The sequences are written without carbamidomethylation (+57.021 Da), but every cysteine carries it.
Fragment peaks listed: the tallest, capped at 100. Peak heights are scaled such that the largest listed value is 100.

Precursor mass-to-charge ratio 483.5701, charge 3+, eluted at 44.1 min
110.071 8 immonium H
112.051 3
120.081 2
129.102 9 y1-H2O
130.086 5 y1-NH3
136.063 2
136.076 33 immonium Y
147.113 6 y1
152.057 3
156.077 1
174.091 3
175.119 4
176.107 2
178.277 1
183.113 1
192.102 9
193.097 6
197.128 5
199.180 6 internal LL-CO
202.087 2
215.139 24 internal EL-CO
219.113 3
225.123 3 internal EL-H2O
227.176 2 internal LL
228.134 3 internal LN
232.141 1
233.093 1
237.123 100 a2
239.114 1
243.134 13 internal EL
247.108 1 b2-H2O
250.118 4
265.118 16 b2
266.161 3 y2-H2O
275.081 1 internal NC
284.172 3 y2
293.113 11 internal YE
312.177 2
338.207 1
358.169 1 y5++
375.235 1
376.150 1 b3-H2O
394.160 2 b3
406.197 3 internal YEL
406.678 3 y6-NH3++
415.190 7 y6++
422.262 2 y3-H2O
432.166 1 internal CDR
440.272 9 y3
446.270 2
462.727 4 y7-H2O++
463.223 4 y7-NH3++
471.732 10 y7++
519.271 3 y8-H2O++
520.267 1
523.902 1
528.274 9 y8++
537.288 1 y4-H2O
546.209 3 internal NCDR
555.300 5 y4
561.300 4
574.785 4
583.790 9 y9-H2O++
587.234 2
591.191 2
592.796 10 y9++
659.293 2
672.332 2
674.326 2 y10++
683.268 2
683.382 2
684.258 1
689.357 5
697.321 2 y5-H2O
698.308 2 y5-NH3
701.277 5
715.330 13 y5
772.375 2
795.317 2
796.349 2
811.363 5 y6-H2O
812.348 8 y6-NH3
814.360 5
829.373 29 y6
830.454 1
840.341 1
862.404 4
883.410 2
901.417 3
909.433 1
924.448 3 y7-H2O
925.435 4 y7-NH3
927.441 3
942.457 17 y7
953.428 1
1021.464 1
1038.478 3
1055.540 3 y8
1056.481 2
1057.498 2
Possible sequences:
1. TYELLNCDRHK, very high, 99%
Modified residues: only the fixed ones | Calculated mass: 1447.6878 Da | Bonds covered: 10 of 10 | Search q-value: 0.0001 | Precursor neutral mass: 1447.688 Da

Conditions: This sample is of Mus musculus origin. Digestion: trypsin. Instrument: LTQ Orbitrap (fragmentation by HCD).